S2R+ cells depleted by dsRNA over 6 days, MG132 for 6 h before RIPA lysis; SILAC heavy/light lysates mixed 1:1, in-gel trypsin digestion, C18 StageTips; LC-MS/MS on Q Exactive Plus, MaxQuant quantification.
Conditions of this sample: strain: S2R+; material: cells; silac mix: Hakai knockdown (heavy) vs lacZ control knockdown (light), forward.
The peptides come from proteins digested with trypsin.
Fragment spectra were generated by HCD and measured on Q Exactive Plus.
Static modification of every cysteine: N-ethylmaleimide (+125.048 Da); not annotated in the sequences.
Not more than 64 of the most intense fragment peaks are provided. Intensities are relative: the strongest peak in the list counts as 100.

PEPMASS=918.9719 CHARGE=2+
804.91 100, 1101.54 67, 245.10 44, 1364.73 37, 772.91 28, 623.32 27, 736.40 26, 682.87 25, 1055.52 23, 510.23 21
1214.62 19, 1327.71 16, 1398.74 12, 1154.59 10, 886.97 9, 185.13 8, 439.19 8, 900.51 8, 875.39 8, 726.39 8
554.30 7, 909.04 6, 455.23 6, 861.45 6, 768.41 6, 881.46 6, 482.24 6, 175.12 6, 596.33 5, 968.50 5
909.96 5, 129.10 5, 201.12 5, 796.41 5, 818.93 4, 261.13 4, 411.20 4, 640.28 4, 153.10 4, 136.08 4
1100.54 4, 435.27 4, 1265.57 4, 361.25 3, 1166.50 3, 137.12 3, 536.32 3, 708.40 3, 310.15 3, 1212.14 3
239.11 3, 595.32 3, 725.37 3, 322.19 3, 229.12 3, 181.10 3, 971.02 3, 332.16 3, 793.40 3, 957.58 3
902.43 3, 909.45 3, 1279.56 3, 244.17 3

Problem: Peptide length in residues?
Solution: The peptide is 17 residues long.

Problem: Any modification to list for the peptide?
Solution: Yes, namely oxidation on M4.

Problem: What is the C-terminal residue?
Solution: Arginine [R].

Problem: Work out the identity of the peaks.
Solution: 175.12 [y1 +R], 596.33 [y5], 725.37 [y6 +E], 881.46 [y8 +GV], 1055.52 [y10 +SS], 1154.59 [y11 +V], 1364.73 [y13 +PL], 682.87 [y13++], 804.91 [y15++ +PM(ox)], 861.45 [y16++ +I], 229.12 [b2 +DI], 772.91 [y15-CH4SO++], 796.41 [y15-NH3++], 201.12 [a2], 886.97 [prec-CH4SO++], 909.96 [prec-H2O++], 455.23 [int. IPM(ox)P], 554.30 [int. PM(ox)PLV]

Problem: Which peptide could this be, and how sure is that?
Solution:
1. DIPM(ox)PLVSSGVEHGNLR 0.99

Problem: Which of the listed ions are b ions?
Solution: b2.